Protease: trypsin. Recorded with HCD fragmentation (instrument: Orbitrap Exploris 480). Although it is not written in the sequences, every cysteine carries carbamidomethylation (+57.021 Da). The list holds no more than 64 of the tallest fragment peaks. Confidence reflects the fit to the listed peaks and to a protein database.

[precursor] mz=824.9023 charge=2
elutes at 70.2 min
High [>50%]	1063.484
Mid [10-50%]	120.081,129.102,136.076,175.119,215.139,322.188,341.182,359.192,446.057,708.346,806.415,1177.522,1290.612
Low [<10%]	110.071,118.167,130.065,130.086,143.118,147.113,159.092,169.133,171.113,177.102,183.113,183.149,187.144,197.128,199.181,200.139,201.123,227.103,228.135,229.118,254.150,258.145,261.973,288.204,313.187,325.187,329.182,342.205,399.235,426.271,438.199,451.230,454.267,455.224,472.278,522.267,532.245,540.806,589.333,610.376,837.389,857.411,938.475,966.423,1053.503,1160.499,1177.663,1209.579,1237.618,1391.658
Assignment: SGITLNPEEWAEFR
Probability correct: 99%
Modified residues: none
Molecular formula: C74H109N19O24
Mass error: +0.5 ppm
Bonds covered: 11 of 13
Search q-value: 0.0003
Fragment ions: 175.119: y1 | 322.188: y2 | 451.230: y3 | 522.267: y4 | 708.346: y5 | 837.389: y6 | 966.423: y7 | 1063.484: y8 | 532.245: y8++ | 1177.522: y9 | 1290.612: y10 | 1391.658: y11 | 258.145: b3 | 359.192: b4 | 472.278: b5 | 1160.499: y9-NH3 | 341.182: b4-H2O | 454.267: b5-H2O | 143.118: int. GI-CO | 171.113: int. GI | 187.144: int. IT-CO | 197.128: int. IT-H2O | 200.139: int. LN-CO | 215.139: int. IT | 227.103: int. PE | 228.135: int. LN | 325.187: int. LNP | 329.182: int. TLN | 120.081: imm(F) | 159.092: imm(W)